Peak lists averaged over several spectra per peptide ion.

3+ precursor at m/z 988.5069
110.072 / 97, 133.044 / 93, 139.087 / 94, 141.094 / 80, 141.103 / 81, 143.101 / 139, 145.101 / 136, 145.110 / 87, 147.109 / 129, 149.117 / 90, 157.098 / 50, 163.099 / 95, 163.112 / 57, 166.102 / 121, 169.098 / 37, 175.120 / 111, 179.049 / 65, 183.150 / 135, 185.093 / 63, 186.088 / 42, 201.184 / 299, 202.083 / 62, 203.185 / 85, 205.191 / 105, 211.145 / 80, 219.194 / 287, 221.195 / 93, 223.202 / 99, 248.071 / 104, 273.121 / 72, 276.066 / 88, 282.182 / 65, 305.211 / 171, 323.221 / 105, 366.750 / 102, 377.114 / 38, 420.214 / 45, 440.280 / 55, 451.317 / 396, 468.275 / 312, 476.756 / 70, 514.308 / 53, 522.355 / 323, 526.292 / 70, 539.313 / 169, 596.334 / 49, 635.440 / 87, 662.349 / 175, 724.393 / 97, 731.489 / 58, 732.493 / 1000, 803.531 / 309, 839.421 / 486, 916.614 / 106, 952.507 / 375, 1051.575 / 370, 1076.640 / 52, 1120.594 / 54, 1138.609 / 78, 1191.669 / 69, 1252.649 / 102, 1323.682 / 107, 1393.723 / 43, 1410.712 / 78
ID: (+304.21)-YAGQDIVSNASC(+57.02)TTN(+0.98)C(+57.02)LAPLAK(+304.21) (99%)
Mods: an iTRAQ 8-plex tag on the N-terminus, carbamidomethylation on C12, deamidation on N15, carbamidomethylation on C16 and an iTRAQ 8-plex tag on K22
Theoretical neutral mass: 2962.4990 Da
Share of listed intensity explained: 65%
Backbone bonds with an ion: 19 of 21
Protein: Glyceraldehyde-3-phosphate dehydrogenase A (gapA, P0A9B2)
Protein positions: 139-160
Species: Escherichia coli
Annotated peaks: y1 = 451.317, y2 = 522.355, y3 = 635.440, y4 = 732.493, y4^2 = 366.750, y5 = 803.531, y6 = 916.614, y7 = 1076.640, y8 = 1191.669, b1 = 468.275, b2 = 539.313, b3 = 596.334, b4 = 724.393, b5 = 839.421, b6 = 952.507, b7 = 1051.575, b8 = 1138.609, b9 = 1252.649, b10 = 1323.682, b11 = 1410.712, a1 = 440.280, internal-AP-CO = 141.103, internal-AP = 169.098, internal-PL-CO = 183.150, internal-GQ = 186.088, internal-SN = 202.083, internal-PL = 211.145, internal-SC(+57.02) = 248.071, internal-SNA = 273.121, internal-N(+0.98)C(+57.02) = 276.066, internal-LAP = 282.182, internal-TN(+0.98)C(+57.02) = 377.114, imm(C(cam)) = 133.044, whole tag = 305.211

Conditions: The analysed material came from Escherichia coli. Precursors were fragmented using HCD.